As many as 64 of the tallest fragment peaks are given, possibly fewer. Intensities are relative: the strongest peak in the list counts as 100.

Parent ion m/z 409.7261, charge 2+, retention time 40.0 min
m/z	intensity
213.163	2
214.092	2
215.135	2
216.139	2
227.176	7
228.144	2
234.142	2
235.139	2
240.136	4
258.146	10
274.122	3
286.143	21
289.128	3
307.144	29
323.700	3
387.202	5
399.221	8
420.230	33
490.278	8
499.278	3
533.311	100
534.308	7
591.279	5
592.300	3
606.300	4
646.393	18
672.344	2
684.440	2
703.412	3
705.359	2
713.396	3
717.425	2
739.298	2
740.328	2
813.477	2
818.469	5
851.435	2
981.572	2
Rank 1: DGILLC[+57.0215]K 65%; DGIILC[+57.0215]K 35%
Marked peaks, assuming the first:
y2+	307.144
y3+	420.230
y4+	533.311
y5+	646.393
y5++	323.700
y6+	703.412
b3+	286.143
b4+	399.221
b6+	672.344
a3+	258.146
int IL	227.176
int LC[+57.0215]	274.122
int LLC[+57.0215]	387.202

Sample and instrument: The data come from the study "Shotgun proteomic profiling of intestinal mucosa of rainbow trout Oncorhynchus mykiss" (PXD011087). The sample was sourced from Oncorhynchus mykiss. Sample details: material: posterior intestinal mucosa; treatment: mock exposure (sterile tryptic soya broth); time: 3 days post exposure; extract: FASP tryptic digest. Protease: trypsin. Recorded on TripleTOF 5600.